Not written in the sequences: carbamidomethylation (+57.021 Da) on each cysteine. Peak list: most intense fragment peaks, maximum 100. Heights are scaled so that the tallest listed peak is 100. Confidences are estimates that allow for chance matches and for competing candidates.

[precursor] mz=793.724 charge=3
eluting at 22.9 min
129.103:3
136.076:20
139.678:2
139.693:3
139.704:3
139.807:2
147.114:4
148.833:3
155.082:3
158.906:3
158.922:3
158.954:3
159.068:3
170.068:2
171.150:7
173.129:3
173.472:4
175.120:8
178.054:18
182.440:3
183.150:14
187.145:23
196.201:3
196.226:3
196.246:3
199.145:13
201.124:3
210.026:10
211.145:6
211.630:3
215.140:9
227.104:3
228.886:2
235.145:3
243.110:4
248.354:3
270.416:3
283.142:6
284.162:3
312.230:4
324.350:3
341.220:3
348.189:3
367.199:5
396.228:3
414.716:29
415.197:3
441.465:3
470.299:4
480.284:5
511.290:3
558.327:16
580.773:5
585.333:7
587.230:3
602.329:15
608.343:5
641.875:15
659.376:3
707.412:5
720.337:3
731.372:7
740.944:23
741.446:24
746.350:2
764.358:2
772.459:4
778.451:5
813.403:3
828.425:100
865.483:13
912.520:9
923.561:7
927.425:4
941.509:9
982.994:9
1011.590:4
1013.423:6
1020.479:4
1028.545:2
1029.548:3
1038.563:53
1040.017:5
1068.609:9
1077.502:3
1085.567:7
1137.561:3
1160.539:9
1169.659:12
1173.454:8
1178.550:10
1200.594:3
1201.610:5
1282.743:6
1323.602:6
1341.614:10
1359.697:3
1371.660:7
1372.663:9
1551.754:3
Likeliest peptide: ATQNPIEHEGTYPLPEAQLDR (near certain)
Molecular formula: C103H159N29O36
Theoretical neutral mass: 2378.1503 Da
Intensity explained: 45%
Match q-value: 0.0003
From protein: MoxR-like ATPase in aerotolerance operon (KsCSTR_19160, Q1Q2G9)
Protein positions: 156-176
Precursor neutral mass: 2378.150 Da
Stretches of unproven order: A1-Q3, P5-E7, H8-E9, A17-D20
Marked peaks: 136.076 immonium Y, 155.082 b2-H2O, 175.120 y1, 183.150 internal PI-CO, 211.145 internal PI, 227.104 internal PE, 243.110 internal QN, 283.142 b3-H2O, 414.716 y7++, 415.197 b4, 580.773 b11-H2O++, 602.329 y5, 731.372 y6, 813.403 y14++, 828.425 y7, 941.509 y8, 982.994 y17++, 1020.479 b9, 1038.563 y9, 1040.017 y18++, 1077.502 b10, 1160.539 b11-H2O, 1178.550 b11, 1323.602 b12-H2O, 1341.614 b12, 1359.697 y12, 1551.754 b14

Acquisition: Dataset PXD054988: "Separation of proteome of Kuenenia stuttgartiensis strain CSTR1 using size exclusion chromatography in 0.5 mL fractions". The sample under study is from Candidatus Kuenenia stuttgartensis. Sample details: run type: fraction series; strain: CSTR1; material: cell extract; extract: size exclusion fraction F18 (0.5 mL); fraction: F18. Digestion protease: trypsin. Instrument: Orbitrap Fusion, HCD.